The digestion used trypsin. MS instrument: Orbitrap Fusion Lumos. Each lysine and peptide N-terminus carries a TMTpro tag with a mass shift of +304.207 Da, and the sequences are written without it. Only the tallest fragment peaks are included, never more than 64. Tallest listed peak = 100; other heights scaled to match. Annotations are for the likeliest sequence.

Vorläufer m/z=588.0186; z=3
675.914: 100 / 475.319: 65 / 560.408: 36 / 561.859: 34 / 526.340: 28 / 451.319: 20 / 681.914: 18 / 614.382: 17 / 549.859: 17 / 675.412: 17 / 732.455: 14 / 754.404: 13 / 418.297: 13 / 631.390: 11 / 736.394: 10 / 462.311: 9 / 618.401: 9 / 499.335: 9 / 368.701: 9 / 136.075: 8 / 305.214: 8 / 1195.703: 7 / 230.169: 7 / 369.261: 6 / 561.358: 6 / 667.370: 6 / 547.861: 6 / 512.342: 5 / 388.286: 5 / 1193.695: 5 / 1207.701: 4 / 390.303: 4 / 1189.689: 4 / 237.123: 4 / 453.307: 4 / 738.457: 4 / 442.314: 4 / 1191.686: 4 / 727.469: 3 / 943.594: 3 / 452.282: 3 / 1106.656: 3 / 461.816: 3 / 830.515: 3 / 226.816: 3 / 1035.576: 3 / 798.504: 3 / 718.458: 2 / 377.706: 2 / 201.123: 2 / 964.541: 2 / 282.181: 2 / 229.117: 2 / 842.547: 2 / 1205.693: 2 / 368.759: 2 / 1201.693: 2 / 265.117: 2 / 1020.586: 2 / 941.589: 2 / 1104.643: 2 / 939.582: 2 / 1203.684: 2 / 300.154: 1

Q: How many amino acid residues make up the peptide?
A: It has 10 residues.

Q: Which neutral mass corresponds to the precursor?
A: 1761.034 Da; that is (m/z − 1.00728) times 3.

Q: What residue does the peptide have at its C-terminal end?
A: Lysine, K.

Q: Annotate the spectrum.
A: y1+ at 451.32; y2+ at 614.38; b4+ at 754.40; b4-H2O+ at 736.39; Imm-Y at 136.08; intact tag at 305.21; b3+ at 667.37; y3+ at 727.47; b1+ at 452.28; b7+ at 1035.58; y4+ at 798.50; b6+ at 964.54

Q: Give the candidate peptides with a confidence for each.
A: FTNSPLAIYK (99%)

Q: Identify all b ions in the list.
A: b1, b3, b4, b6 and b7.

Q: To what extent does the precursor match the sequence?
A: By calculation the m/z is 588.0180, which means an error of +1.0 ppm.

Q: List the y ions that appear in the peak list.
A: y1, y2, y3 and y4.

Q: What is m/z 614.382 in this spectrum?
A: It is y2+ at m/z 614.382: the last 2 residues (YK), charge 1+.